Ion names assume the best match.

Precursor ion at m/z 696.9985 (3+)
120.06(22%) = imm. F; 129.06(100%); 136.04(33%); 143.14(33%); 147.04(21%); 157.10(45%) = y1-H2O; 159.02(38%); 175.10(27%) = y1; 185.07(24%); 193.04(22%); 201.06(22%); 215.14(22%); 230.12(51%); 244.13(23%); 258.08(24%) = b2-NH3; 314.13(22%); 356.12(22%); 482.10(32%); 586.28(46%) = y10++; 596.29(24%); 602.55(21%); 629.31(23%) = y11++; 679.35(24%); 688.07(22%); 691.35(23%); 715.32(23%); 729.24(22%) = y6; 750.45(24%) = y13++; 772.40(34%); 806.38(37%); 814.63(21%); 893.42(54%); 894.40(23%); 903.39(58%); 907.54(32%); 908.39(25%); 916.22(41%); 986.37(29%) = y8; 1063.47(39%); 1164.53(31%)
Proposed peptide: C(+57.02)NSVEEISALQEAHAQFR
Conf.: 90%
Alternatives: n/a
Modifications: carbamidomethylation on C1 | Molecular formula: C87H137N27O31S | Theoretical neutral mass: 2087.9695 Da | Matched intensity: 21% | Bond coverage: 6 of 17 | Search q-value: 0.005 | Protein's organism: Exaiptasia diaphana

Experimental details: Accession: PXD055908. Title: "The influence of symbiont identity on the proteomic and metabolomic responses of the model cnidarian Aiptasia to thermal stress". The sample was sourced from Exaiptasia diaphana. The study asks how the identity of the dinoflagellate symbiont (native Breviolum minutum versus non-native Symbiodinium microadriaticum or Durusdinium trenchii) shapes the host proteome and metabolome response of the anemone Aiptasia to heat stress. Inoculated anemones were kept at control temperature or ramped to 32 °C, with 5 replicate jars per symbiont and temperature, and the host fraction was analysed. The sample: material: host tissue fraction (symbionts removed). Proteolysis: trypsin. Fragmentation was carried out by HCD, with Orbitrap Fusion Lumos as the instrument. Fragment tolerance: 0.5 m/z.